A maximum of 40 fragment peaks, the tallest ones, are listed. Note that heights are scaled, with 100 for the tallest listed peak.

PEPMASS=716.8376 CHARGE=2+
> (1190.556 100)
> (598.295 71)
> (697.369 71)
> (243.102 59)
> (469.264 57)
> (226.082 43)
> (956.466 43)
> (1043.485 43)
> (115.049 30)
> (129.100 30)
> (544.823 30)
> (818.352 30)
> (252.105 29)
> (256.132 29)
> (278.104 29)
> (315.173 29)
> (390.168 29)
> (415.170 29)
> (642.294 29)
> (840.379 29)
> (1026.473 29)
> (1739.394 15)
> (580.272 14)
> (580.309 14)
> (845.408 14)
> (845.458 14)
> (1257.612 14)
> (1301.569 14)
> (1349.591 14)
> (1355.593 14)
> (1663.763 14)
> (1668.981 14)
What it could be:
#1 NQFSC[Carbamidomethyl]VVEHQGK, good
Modified residues: carbamidomethylation on C5
Precursor mass error: +2.9 ppm
Intensity explained: 43%
Cleavages seen: 5 of 11
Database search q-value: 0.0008
Protein's organism: Cyprinus carpio
Precursor neutral mass: 1431.661 Da
Matched peaks: [(226.082, "b2-NH3"), (598.295, "y5"), (697.369, "y6"), (818.352, "b7-NH3"), (956.466, "y8"), (1026.473, "y9-NH3"), (1043.485, "y9"), (1190.556, "y10"), (1301.569, "y11-NH3")]

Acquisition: Sampled organism(s): Cyprinus carpio. Conditions of this sample: material: skin mucus; treatment: Ichthyophthirius multifiliis exposure by cohabitation; time: 9 days post-exposure; group: exposed 9 days. Protein cleavage by trypsin. Run on TripleTOF 5600.